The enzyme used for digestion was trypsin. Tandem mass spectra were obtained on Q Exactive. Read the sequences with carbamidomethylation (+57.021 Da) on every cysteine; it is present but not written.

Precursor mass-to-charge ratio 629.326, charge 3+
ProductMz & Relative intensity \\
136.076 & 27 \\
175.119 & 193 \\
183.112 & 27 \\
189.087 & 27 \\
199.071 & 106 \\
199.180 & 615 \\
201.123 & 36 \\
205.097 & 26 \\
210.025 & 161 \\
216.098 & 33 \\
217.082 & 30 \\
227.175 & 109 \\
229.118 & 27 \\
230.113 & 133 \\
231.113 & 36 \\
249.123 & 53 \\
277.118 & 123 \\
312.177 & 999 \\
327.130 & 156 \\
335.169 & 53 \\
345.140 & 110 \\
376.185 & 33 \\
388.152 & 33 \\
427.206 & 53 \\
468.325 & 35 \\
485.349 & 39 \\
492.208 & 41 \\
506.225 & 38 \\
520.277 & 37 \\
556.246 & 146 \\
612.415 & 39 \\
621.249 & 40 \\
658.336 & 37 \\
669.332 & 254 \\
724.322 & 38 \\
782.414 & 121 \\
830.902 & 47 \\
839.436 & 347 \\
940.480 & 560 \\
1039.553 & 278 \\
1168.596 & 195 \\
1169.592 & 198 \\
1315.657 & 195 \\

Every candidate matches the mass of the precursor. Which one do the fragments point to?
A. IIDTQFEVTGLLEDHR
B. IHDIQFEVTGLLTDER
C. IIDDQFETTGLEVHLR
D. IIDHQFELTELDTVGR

A = IIDTQFEVTGLLEDHR.

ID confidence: near certain
Assigned peaks: y1 = 175.119, internal VT-H2O = 183.112, internal DT-CO = 189.087, internal DT-H2O = 199.071, a2 = 199.180, internal VT = 201.123, internal DT = 217.082, b2 = 227.175, internal ID = 229.118, internal TQ = 230.113, internal FE-CO = 249.123, internal FE = 277.118, y2 = 312.177, internal DTQ-H2O = 327.130, y5++ = 335.169, internal DTQ = 345.140, internal FEV = 376.185, y3 = 427.206, internal DTQF = 492.208, internal TQFE = 506.225, y9++ = 520.277, y4 = 556.246, y11++ = 658.336, y5 = 669.332, y6 = 782.414, y7 = 839.436, y8 = 940.480, y9 = 1039.553, y10 = 1168.596, y10 13C = 1169.592, y11 = 1315.657